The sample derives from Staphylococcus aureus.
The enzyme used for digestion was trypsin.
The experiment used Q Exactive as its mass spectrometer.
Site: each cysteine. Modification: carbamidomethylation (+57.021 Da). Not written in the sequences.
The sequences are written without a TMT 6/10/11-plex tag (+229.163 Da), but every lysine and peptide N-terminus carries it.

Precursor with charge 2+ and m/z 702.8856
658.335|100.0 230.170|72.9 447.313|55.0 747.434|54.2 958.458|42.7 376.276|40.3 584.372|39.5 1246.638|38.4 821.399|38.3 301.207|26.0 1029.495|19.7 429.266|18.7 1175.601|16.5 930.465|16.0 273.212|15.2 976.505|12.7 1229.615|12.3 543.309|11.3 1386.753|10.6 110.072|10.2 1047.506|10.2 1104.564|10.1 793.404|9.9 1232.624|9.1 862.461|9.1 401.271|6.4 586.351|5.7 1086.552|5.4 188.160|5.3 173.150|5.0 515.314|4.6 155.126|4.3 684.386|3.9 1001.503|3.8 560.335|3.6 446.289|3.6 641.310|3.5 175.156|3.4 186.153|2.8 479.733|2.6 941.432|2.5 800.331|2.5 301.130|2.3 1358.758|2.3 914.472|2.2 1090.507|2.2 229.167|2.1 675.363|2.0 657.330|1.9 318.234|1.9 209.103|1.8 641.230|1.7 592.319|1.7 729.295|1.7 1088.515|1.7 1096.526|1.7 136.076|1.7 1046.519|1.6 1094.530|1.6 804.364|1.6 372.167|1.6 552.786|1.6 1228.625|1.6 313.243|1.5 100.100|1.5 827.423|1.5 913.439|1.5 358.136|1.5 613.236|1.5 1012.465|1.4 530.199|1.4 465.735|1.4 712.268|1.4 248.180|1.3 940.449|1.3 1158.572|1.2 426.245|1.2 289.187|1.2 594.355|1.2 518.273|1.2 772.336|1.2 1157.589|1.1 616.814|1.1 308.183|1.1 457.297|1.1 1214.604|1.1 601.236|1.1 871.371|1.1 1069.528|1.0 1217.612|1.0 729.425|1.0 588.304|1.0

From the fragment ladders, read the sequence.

The neutral mass calculated from the precursor m/z 702.8856 and charge 2+ is 1403.757 Da.

y series from the C-terminal end, starting value H2O + H+ (19.018):
y1 376.276: +357.258 = K(+229.16)
y2 447.313: +71.037 = A
y3 584.372: +137.059 = H
y4 747.434: +163.062 = Y
y5 862.461: +115.027 = D
y6 976.505: +114.044 = N
y7 1104.564: +128.059 = Q
What is left from the last y ion to MH+: 300.20 = A with the terminal +229.16

The b series goes from the N-terminus, and its starting value is a proton (1.007):
b1 301.207: +300.200 = A with the terminal +229.16
b2 429.266: +128.059 = Q
b3 543.309: +114.043 = N
b4 658.335: +115.026 = D
b5 821.399: +163.064 = Y
b6 958.458: +137.059 = H
b7 1029.495: +71.037 = A
Delta mass, final b ion to full peptide (MH+ minus water): 357.26 = K(+229.16)

This spectrum was matched to AQNDYHAK, which has a computed mass of 1403.756 Da.

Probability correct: 0.99
Interpreted peaks: 110.072 (imm(H)); 136.076 (imm(Y)); 209.103 (internal HA); 230.170 (whole tag); 273.212 (a1); 301.130 (internal YH); 301.207 (b1); 358.136 (internal QND); 372.167 (internal YHA); 376.276 (y1); 401.271 (a2); 429.266 (b2); 447.313 (y2); 479.733 (b6^2+); 515.314 (a3); 530.199 (internal NDYH); 543.309 (b3); 552.786 (y7^2+); 584.372 (y3); 641.310 (b4-17); 658.335 (b4); 729.425 (y4-18); 747.434 (y4); 793.404 (a5); 821.399 (b5); 862.461 (y5); 930.465 (a6); 940.449 (b6-18); 941.432 (b6-17); 958.458 (b6); 976.505 (y6); 1001.503 (a7); 1012.465 (b7-17); 1029.495 (b7); 1086.552 (y7-18); 1104.564 (y7)